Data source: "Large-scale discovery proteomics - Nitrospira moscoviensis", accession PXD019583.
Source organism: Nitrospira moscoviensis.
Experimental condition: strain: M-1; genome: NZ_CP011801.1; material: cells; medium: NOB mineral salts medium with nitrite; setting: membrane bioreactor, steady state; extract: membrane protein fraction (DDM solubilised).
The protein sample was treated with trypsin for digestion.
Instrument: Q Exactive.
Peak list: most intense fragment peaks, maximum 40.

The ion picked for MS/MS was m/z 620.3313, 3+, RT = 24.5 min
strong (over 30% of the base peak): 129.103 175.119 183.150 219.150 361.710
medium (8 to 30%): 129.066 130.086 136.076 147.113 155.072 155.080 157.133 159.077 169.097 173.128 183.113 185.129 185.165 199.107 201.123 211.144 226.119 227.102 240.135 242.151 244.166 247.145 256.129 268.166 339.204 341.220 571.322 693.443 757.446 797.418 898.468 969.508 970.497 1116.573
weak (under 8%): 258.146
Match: FVTGPLQFATPEHTSVK
Probability correct: 90%
Modified residues: none
Elemental formula: C86H131N21O25
Monoisotopic mass: 1857.9625 Da
Intensity explained: 49%
Backbone bonds with an ion: 7 of 16
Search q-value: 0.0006
Organism: Nitrospira moscoviensis
What each peak is: 147.11 y1; 571.32 y5; 797.42 y7; 898.47 y8; 969.51 y9; 1116.57 y10; 247.15 b2; 129.10 y1-H2O; 130.09 y1-NH3; 219.15 a2; 240.14 int(VTG-H2O); 256.13 int(TGP); 258.15 int(VTG); 268.17 int(GPL); 339.20 int(PLQ)